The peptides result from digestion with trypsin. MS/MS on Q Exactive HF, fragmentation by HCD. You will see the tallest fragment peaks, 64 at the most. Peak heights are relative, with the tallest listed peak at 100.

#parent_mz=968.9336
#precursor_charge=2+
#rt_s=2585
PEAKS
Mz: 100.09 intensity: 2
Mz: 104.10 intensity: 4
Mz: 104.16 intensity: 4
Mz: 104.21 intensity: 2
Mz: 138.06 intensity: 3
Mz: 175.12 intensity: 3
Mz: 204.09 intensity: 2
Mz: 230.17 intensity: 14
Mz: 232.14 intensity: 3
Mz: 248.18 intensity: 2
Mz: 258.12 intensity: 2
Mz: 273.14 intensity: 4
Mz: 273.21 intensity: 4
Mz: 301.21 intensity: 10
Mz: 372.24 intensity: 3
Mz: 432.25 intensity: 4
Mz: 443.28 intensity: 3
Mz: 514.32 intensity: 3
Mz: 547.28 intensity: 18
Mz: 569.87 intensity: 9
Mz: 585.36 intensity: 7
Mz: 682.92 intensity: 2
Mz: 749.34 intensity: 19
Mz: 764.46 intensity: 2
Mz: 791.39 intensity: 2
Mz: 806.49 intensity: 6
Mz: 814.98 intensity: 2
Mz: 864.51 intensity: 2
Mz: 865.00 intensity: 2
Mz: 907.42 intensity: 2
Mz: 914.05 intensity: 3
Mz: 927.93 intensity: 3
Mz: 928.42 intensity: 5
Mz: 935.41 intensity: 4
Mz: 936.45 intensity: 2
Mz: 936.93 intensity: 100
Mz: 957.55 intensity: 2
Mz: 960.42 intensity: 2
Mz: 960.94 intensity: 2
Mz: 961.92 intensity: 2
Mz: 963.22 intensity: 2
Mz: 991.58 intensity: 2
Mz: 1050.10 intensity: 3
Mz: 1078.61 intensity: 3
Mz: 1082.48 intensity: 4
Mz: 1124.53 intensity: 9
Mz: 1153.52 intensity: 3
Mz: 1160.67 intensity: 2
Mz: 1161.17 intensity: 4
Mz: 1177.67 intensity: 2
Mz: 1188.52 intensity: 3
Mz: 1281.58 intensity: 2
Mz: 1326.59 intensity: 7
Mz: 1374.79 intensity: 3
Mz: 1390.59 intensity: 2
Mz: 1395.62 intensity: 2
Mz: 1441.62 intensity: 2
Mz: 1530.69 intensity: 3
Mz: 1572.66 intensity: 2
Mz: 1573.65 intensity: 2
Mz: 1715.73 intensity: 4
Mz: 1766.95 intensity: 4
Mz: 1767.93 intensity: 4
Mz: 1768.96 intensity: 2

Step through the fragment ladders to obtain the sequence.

Precursor at m/z 968.9336 and 2+, hence neutral mass 1935.853 Da.

We read the y series from the C-terminus, starting from water plus a proton (19.018):
y1 175.12: +156.10 = R
y2 232.14: +57.02 = G
y(n) 1188.52: +956.38 = an unassigned stretch
y(n) 1390.59: +202.07 = a mass that would fit A + M, or D + S
What remains between the final y ion and the whole peptide (MH+)? 546.27 = a mass that would fit M + W, after taking off the terminal +229.16

b series (read from the N-terminus; start 1.007, a proton):
b1 301.21: +300.20 = A with the terminal +229.16
b2 432.25: +131.04 = M
b3 547.28: +115.03 = D
b5 749.34: +202.06 = a mass that would fit A + M, or D + S
b6 935.41: +186.07 = W
b7 1082.48: +147.07 = F
b8 1153.52: +71.04 = A
b9 1281.58: +128.06 = Q
b10 1395.62: +114.04 = N

b 1395.62 plus y 232.14 differs from the neutral mass plus two protons by 310.11 = a mass that would fit M(+15.99) + Y

So far the sequence reads (tmt)-AMD[202.06]WFAQN[310.11]GR, with masses in place of the unread parts.

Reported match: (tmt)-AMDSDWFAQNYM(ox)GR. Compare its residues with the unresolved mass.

- SD: calculated 202.059, observed 202.06
- YM(ox): calculated 310.099, observed 310.11
Its calculated mass is 1935.845 Da, and the precursor gives 1935.853.

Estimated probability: 0.99
Ion assignments: 175.12: y(1) +R | 232.14: y(2) +G | 1188.52: y(9) | 1390.59: y(11) +SD | 301.21: b(1) +(tmt)-A | 432.25: b(2) +M | 547.28: b(3) +D | 749.34: b(5) +SD | 935.41: b(6) +W | 1082.48: b(7) +F | 1153.52: b(8) +A | 1281.58: b(9) +Q | 1395.62: b(10) +N | 1124.53: y(9)-64 | 1326.59: y(11)-64 | 1441.62: y(12)-64 | 1572.66: y(13)-64 | 273.21: a(1) | 907.42: a(6) | 936.93: parent-64(2+) | 960.42: parent-17(2+) | 230.17: intact tag